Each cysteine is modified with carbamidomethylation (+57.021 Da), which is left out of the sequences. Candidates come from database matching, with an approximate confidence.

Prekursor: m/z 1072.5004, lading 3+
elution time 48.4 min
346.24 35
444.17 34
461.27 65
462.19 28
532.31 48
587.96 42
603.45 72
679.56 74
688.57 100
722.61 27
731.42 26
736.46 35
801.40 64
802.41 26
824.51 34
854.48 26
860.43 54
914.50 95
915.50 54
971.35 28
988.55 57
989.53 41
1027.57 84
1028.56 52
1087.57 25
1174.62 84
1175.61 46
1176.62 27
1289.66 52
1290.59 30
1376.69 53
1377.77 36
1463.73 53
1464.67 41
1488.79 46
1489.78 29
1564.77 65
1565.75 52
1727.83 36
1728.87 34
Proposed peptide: RAQNSEDILM[+15.9949]NSLYTSSDSVQEQAADAQK (99%)
Modified residues: oxidation on M10
Monoisotopic mass: 3214.4684 Da
Precursor error: +3.4 ppm
Cleavages seen: 17 of 28
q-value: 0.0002
Neutral mass: 3214.479 Da
Order not fixed by the main ion series: R1-D7, M10-S12, D18-S19, A27-K29
Fragment ions: 346.24: y3, 461.27: y4, 462.19: y4+i, 532.31: y5, 587.96: b10^2 or y11^2, 603.45: y6, 688.57: b12^2, 731.42: y7, 801.40: b7, 802.41: b7+i, 860.43: y8, 914.50: b8, 915.50: b8+i, 988.55: y9, 989.53: y9+i, 1027.57: b9, 1028.56: b9+i, 1087.57: y10, 1174.62: y11 or b10, 1289.66: y12, 1290.59: y12+i, 1376.69: y13, 1377.77: y13+i, 1463.73: y14, 1464.67: y14+i, 1488.79: b13, 1489.78: b13+i, 1564.77: y15, 1565.75: y15+i, 1727.83: y16, 1728.87: y16+i

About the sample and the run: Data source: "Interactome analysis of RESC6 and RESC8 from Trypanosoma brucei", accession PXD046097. Origin (species): Trypanosoma brucei. Sample details: strain: procyclic form 29-13; material: mitochondrial extract; extract: streptavidin pulldown of biotinylated proteins; genotype: RESC6-TurboID, RESC14 RNAi. Proteins were digested with trypsin. Recorded with HCD fragmentation (instrument: Orbitrap Fusion Lumos). Fragment tolerance: 0.5 m/z.